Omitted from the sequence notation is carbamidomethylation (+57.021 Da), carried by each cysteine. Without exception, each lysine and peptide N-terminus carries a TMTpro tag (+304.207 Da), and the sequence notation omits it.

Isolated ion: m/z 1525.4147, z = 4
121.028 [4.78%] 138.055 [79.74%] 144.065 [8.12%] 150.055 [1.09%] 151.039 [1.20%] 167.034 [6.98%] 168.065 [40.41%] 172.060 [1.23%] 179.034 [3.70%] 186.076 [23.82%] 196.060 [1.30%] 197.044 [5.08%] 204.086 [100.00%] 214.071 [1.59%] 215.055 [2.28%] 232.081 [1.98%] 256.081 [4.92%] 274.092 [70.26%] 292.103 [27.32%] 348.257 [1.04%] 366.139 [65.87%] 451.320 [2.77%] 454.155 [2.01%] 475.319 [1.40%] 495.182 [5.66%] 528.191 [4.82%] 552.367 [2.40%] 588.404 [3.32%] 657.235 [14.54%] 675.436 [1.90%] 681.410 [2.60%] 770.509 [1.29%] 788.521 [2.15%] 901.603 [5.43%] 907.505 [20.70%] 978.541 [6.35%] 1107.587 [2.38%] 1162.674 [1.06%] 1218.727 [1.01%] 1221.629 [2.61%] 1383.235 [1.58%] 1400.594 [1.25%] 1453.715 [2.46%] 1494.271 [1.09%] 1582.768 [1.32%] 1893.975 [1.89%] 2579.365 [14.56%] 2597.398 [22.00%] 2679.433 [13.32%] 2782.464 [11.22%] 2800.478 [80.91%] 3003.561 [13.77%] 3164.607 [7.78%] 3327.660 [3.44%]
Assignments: y(1) +K 451.320, y(2) +T 552.367, y(3) +E 681.410, y(5) +PE 907.505, y(6) +A 978.541, y(7) +E 1107.587, y(8) +N 1221.629, y(10) +TM 1453.715, y(11) +E 1582.768, b(2) +AV 475.319, b(3) +I 588.404, b(4) +S 675.436, b(5) +L 788.521, b(6) +L 901.603, b(5)-18 770.509, a(1) 348.257, ox HexNAc fragment 138.055, ox HexNAc fragment 144.065, ox HexNAc-2H2O 168.065, ox HexNAc-H2O 186.076, ox HexNAc 204.086, ox NeuAc-H2O 274.092, ox NeuAc 292.103, ox HexHexNAc 366.139, ox Hex2HexNAc 528.191, ox HexHexNAcNeuAc 657.235, Y0 2597.398, Y1 2800.478, Y2 3003.561, Y4 3327.660
Candidates, best first:
1) AVISLLNETMNEAPEETK plus an N-glycan near 3501 Da; its composition is open (0.90)
Precursor neutral mass: 6097.630 Da

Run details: The sample under study is from Rattus norvegicus. Experimental condition: material: hippocampus; time: aged (70 weeks old at start); tmt mix: ethanol gavage and water gavage rats; fraction: 17. Digestion protease: trypsin. Recorded on Q Exactive HF.